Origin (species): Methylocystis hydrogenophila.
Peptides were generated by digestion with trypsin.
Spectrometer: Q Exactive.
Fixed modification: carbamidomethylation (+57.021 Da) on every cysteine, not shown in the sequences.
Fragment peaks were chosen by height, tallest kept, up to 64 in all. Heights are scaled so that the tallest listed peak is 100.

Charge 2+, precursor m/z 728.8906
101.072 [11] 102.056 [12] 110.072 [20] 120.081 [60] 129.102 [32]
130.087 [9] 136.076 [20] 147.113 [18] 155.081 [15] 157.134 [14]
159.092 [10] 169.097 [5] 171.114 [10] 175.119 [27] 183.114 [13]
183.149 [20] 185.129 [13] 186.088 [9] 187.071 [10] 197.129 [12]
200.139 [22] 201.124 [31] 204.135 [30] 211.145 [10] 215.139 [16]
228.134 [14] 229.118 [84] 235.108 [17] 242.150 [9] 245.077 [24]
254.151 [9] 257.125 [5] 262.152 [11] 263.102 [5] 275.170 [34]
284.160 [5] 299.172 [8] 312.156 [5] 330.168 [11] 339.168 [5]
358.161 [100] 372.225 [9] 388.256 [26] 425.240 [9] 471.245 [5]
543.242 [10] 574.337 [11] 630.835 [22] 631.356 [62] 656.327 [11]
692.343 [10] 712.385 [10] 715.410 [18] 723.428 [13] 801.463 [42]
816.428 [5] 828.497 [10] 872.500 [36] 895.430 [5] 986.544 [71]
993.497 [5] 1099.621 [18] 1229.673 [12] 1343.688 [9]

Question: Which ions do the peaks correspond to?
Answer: y1 at 147.113 | y2 at 204.135 | y3 at 275.170 | y4 at 388.256 | y5 at 574.337 | y6 at 631.356 | y8 at 801.463 | y9 at 872.500 | y10 at 986.544 | y11 at 1099.621 | y13 at 1343.688 | b2 at 229.118 | b3 at 358.161 | b4 at 471.245 | b6 at 656.327 | y1-H2O at 129.102 | y1-NH3 at 130.087 | a2 at 201.124 | a3 at 330.168 | int. LA-CO at 157.134 | int. AV at 171.114 | int. LA at 185.129 | int. NA at 186.088 | int. IN-CO at 200.139 | int. IN at 228.134 | int. AAV at 242.150 | int. DE at 245.077 | int. NAA at 257.125 | int. INA at 299.172 | immonium E at 102.056 | immonium W at 159.092

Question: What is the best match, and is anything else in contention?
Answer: IDEINAAVGWLAGK
Posterior probability: 0.99
Other possibilities: none close